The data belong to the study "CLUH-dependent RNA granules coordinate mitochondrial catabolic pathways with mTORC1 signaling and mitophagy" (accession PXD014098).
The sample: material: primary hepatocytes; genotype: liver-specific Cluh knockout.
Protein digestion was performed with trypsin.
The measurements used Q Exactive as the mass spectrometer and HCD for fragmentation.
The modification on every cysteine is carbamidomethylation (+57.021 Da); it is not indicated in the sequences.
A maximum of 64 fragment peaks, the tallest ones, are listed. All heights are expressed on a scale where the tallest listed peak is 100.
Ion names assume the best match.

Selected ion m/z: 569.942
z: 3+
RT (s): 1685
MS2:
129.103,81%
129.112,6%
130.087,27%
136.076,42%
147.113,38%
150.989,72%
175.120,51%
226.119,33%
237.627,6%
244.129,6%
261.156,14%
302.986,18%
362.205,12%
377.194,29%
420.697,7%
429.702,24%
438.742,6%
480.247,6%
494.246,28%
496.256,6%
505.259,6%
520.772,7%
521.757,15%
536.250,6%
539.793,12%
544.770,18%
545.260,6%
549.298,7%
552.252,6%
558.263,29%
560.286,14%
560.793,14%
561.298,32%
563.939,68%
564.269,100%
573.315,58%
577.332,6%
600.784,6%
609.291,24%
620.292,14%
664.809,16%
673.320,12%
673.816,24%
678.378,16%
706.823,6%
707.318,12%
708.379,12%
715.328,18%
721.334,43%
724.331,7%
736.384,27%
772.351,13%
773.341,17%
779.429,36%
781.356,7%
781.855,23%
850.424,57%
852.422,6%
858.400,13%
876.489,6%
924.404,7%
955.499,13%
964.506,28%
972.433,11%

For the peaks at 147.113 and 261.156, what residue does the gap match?
The two peaks differ by 114.043; this matches asparagine (N), residue mass 114.043.

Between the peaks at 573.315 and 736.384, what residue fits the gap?
Difference 163.069, in line with tyrosine (Y) (residue mass 163.063).

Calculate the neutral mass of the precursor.
Neutral mass = 3 × (m/z − 1.00728) = 1706.804 Da.

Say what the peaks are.
y1 147.113
y2 261.156
y3 362.205
y5 620.292
y6 721.334
y7 858.400
y7 2+ 429.702
y8 972.433
b3 377.194
b4 2+ 237.627
b5 573.315
b6 736.384
b7 850.424
b8 2+ 494.246
b9 2+ 544.770
b10 2+ 609.291
b11 2+ 673.816
b12 2+ 724.331
b13 2+ 781.356
y1-H2O 129.103
y1-NH3 130.087
y2-NH3 244.129
y7-H2O 2+ 420.697
b9-NH3 2+ 536.250
b10-NH3 2+ 600.784
b11-H2O 2+ 664.809
b12-H2O 2+ 715.328
b13-H2O 2+ 772.351
a1 129.112
precursor-H2O 3+ 563.939
precursor-NH3 3+ 564.269
immonium Y 136.076

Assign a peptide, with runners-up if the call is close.
RGYPVYNHTEQ[Deamidated]TNK
Chance of being right: 98%

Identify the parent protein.
Glycine N-acyltransferase-like protein (Gm4952, Q5FW57), residues 257 to 270.

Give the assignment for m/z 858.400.
m/z 858.400 corresponds to y7, i.e. the last 7 residues (HTEQTNK), charge 1+.

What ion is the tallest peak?
Peak at m/z 564.269, assigned precursor-NH3 3+: the whole peptide after loss of ammonia.